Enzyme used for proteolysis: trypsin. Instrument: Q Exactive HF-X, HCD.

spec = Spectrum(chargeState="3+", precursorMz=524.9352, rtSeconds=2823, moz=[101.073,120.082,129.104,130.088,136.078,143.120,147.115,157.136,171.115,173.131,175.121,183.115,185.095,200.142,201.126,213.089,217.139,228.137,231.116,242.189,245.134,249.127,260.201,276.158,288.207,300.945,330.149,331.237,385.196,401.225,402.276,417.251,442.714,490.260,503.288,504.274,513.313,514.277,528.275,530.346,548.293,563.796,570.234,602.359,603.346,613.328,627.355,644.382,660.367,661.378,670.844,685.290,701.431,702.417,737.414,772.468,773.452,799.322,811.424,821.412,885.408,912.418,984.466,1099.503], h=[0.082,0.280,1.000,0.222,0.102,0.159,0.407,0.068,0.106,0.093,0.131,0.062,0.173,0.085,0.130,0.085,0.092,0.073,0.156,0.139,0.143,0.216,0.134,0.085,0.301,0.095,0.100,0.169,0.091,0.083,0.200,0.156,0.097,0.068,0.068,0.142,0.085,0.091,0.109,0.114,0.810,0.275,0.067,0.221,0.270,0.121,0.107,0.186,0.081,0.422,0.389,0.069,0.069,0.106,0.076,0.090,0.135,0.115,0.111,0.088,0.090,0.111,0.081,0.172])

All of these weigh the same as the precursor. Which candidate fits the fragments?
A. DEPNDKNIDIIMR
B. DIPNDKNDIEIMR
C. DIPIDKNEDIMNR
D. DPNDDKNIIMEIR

DPNDDKNIIMEIR, labeled D. In terms of matched b and y ions, the counts are 1 for A, 4 for B, 1 for C and 8 for D.

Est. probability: 0.99
Fragment ions: y1 = 175.12 | y2 = 288.21 | y3 = 417.25 | y4 = 548.29 | y5 = 661.38 | b2 = 213.09 | b6 = 685.29 | b8 = 912.42 | a2 = 185.10
Another precursor seems to contribute: LKDYGPHPFAVDLNQAAIK, charge 4, m/z 525.04; its peaks: y1 = 147.12 | b2 = 242.19 | y2 = 260.20 | y3 = 331.24 | y4 = 402.28 | y6 = 644.38 | b7 = 811.42